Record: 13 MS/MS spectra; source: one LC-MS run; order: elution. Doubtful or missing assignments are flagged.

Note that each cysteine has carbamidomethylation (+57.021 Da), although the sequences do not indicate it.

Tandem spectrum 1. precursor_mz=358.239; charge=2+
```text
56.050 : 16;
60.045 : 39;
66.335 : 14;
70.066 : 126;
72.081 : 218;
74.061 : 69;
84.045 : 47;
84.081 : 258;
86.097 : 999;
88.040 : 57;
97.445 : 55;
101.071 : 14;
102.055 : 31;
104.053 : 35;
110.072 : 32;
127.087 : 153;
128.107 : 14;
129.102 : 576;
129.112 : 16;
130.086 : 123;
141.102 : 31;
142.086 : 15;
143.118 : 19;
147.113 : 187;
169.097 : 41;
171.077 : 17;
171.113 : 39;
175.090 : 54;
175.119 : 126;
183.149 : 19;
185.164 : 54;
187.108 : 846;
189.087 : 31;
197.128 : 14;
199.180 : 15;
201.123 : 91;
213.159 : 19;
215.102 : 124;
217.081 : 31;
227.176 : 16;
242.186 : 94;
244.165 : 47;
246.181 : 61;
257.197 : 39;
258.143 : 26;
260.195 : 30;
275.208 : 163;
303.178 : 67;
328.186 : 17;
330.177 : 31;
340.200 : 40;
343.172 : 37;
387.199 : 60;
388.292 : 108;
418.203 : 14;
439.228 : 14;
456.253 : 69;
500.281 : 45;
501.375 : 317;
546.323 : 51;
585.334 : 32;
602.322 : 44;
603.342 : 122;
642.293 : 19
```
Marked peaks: no ion series assigned
Top candidate: unidentified

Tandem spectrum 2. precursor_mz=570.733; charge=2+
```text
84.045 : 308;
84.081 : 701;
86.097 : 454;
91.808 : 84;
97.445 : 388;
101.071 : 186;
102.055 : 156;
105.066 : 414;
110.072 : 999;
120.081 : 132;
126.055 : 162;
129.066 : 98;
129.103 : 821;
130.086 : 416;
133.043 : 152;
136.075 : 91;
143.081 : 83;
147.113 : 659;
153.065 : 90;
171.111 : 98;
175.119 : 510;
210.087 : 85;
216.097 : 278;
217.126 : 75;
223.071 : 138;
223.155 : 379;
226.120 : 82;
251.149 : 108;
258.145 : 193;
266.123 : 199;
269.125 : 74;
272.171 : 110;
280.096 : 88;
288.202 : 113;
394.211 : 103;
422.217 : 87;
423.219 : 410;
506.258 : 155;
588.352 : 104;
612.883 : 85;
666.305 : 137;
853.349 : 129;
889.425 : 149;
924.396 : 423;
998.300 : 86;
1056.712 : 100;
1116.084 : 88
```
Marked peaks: no ion series assigned
Top candidate: unassigned

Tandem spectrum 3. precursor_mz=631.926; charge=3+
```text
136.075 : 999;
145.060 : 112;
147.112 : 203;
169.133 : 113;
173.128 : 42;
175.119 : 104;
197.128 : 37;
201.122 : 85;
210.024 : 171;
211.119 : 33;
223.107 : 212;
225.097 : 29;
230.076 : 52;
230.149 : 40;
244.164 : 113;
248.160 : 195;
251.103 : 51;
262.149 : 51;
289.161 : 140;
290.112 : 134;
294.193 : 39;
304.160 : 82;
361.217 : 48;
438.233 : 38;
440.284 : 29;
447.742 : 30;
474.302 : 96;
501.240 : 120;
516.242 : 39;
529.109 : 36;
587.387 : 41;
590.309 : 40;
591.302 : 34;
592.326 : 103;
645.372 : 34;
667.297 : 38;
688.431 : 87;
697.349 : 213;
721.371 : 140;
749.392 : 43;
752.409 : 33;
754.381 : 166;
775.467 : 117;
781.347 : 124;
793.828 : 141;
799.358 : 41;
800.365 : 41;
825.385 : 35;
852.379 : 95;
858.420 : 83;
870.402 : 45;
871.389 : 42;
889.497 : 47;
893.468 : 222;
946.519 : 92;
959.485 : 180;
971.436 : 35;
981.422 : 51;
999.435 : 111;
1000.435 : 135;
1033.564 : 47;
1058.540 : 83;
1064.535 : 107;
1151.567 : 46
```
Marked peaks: no ion series assigned
Top candidate: none found

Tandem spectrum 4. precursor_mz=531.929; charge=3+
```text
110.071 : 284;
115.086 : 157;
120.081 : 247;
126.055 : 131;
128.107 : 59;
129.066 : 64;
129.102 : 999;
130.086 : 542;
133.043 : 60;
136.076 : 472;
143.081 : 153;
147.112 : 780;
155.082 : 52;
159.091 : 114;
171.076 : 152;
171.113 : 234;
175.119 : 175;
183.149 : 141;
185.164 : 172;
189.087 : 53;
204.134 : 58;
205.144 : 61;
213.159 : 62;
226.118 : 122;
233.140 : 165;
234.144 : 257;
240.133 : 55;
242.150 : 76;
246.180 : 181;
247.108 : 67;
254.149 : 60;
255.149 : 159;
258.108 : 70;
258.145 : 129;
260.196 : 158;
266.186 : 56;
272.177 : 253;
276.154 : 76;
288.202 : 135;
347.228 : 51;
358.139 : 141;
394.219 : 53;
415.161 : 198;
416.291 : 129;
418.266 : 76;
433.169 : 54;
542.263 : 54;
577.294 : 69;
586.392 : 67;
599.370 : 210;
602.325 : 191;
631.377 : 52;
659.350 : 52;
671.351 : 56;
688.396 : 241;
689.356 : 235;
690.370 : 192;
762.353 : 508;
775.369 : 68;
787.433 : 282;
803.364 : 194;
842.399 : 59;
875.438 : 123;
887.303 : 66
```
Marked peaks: no ion series assigned
Top candidate: unassigned

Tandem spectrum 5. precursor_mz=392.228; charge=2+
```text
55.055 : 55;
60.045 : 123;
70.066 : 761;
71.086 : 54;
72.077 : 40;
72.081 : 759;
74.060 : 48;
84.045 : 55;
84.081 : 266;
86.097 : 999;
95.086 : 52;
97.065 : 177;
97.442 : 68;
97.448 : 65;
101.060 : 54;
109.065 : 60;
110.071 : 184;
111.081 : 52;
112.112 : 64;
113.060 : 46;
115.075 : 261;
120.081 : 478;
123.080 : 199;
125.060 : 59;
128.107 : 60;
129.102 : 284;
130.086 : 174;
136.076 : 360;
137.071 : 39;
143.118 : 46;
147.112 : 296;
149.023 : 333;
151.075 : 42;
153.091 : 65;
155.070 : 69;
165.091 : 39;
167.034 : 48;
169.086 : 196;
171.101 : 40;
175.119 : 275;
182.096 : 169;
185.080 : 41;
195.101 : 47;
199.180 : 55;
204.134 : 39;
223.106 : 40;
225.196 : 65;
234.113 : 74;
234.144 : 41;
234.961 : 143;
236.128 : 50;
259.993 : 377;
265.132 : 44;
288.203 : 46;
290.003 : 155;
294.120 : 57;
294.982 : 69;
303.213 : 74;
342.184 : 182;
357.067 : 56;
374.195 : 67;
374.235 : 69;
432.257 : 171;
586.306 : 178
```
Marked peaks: no ion series assigned
Top candidate: unidentified

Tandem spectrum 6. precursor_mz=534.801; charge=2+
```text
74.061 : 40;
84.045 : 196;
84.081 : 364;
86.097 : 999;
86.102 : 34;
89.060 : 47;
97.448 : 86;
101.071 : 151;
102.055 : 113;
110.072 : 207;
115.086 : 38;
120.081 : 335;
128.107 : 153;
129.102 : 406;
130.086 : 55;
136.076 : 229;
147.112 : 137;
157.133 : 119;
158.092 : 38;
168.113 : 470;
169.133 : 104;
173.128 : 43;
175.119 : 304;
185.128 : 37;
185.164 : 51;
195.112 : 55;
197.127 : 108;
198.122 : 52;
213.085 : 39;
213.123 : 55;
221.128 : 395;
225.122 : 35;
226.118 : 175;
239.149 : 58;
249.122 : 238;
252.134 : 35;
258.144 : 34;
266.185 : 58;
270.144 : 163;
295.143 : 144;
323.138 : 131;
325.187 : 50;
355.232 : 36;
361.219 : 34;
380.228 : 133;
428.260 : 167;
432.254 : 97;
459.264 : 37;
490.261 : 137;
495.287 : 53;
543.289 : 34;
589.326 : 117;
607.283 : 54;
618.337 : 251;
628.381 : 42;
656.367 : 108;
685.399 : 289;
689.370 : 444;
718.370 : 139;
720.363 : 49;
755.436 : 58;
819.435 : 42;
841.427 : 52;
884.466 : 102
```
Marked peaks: no ion series assigned
Top candidate: not identified

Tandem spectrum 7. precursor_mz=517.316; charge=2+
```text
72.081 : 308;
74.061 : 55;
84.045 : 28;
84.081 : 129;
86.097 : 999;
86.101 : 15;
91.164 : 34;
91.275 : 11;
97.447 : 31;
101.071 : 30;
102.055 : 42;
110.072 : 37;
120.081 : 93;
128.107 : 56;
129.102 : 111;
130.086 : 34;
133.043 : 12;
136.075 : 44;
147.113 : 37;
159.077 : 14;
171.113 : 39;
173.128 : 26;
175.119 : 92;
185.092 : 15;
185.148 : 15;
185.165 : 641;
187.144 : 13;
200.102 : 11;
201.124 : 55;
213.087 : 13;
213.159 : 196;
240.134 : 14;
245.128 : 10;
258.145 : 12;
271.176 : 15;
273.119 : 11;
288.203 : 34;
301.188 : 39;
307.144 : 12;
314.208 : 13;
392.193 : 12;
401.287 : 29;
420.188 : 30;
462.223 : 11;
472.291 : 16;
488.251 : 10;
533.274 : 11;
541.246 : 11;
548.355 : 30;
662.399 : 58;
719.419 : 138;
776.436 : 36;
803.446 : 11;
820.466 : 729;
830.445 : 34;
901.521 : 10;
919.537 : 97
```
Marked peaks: no ion series assigned
Top candidate: unidentified

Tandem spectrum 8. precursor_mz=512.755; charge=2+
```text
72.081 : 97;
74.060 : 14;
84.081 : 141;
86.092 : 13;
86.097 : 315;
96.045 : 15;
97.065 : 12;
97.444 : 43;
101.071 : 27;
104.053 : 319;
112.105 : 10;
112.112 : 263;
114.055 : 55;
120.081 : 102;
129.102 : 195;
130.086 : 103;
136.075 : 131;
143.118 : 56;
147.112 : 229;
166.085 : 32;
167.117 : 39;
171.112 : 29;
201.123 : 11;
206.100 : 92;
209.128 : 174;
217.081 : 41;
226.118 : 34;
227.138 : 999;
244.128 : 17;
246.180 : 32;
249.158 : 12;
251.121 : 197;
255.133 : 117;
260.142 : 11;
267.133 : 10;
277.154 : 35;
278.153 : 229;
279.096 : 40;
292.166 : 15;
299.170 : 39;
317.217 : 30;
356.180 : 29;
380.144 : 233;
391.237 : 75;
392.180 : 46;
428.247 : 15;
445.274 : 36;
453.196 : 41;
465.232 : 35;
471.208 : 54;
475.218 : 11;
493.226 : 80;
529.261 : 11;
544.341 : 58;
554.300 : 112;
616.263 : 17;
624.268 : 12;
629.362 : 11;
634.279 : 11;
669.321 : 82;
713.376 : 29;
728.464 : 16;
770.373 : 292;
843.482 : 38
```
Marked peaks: no ion series assigned
Top candidate: no reliable match

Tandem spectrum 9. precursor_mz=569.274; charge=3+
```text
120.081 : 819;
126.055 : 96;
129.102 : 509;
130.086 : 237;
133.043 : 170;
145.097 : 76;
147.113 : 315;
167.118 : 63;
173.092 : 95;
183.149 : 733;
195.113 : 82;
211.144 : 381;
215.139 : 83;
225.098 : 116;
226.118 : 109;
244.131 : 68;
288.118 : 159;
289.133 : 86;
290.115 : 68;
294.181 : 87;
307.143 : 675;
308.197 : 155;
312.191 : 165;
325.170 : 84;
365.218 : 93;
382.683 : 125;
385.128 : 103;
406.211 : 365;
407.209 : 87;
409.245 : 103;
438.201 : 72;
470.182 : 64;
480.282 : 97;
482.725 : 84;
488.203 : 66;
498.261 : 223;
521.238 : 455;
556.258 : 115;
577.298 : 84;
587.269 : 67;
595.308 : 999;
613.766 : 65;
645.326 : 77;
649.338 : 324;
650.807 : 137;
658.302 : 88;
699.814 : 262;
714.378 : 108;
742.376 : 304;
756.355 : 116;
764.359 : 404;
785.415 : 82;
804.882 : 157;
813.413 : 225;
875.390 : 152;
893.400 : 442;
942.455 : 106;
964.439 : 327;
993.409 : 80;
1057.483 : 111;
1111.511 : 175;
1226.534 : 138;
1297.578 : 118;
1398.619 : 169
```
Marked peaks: no ion series assigned
Top candidate: unknown

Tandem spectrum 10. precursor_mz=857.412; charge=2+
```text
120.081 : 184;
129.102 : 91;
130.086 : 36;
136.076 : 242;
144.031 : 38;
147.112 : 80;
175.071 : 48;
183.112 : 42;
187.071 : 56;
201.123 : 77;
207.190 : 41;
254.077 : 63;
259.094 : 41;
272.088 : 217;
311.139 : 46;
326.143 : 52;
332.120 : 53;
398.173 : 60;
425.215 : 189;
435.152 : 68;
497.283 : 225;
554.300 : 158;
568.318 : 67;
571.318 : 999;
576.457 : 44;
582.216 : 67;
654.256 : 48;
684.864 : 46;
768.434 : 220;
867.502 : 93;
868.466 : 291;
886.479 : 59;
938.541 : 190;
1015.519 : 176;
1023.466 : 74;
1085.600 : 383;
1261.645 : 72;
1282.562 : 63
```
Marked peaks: no ion series assigned
Top candidate: unidentified

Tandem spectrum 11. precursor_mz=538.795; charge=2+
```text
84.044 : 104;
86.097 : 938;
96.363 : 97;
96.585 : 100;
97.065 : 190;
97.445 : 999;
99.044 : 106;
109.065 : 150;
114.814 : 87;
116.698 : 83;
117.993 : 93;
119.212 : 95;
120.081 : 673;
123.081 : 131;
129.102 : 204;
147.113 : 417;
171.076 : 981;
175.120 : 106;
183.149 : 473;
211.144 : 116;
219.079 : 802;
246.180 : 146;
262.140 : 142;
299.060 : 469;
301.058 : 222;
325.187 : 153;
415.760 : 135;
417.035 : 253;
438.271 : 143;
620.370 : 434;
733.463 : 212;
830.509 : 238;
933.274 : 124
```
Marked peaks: no ion series assigned
Top candidate: none found

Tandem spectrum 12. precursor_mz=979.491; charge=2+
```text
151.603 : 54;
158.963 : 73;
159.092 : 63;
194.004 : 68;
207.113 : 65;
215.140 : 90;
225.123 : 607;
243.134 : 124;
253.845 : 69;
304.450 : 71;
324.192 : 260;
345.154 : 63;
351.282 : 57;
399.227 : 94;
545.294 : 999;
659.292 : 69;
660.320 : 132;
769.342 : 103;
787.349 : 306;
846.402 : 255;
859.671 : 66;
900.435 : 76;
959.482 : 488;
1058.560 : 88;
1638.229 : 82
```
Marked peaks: no ion series assigned
Top candidate: no peptide assigned

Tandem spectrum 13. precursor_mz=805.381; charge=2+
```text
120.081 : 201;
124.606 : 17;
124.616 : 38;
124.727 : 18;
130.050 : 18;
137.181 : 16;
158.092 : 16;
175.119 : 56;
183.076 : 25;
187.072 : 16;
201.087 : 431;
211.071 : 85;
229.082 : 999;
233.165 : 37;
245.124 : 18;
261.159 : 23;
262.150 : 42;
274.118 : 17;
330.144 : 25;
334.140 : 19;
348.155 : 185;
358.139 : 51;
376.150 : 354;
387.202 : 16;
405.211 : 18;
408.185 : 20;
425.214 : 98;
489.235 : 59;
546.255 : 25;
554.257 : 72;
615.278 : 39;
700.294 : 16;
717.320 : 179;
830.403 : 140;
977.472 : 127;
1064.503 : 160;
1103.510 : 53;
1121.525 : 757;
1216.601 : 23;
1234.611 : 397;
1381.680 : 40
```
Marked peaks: 120.081 [immonium F] | 158.092 [y1-NH3] | 175.119 [y1] | 187.072 [internal GE] | 334.140 [internal GEF] | 348.155 [a3] | 358.139 [b3-H2O] | 376.150 [b3] | 489.235 [b4] | 546.255 [b5] | 1064.503 [y8] | 1103.510 [y9-H2O] | 1121.525 [y9] | 1216.601 [y10-H2O] | 1234.611 [y10]
Top candidate: (-17.03)-QYTLGEFAREQER (long shot, 25%); else none of these (likely, 75%)

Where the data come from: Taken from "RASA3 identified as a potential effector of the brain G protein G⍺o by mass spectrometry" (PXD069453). The sample was taken from Mus musculus. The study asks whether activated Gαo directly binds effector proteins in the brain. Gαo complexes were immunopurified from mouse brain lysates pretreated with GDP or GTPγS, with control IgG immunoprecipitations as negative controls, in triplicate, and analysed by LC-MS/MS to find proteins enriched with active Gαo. Whole brain lysate pretreated with GDP or GTPγS; anti-Gαo or control IgG crosslinked-bead IP; short SDS-PAGE gel plug, in-gel trypsin digestion; nanoACQUITY UPLC C18, Q Exactive Plus DDA HCD. Conditions of this sample: material: whole brain lysate immunoprecipitate; treatment: anti-Gαo IP, GTPγS; dose: 100 µM nucleotide; extract: gel plug in-gel tryptic digest. Protein digestion was performed with trypsin. Precursors were fragmented using HCD; instrument: Q Exactive Plus.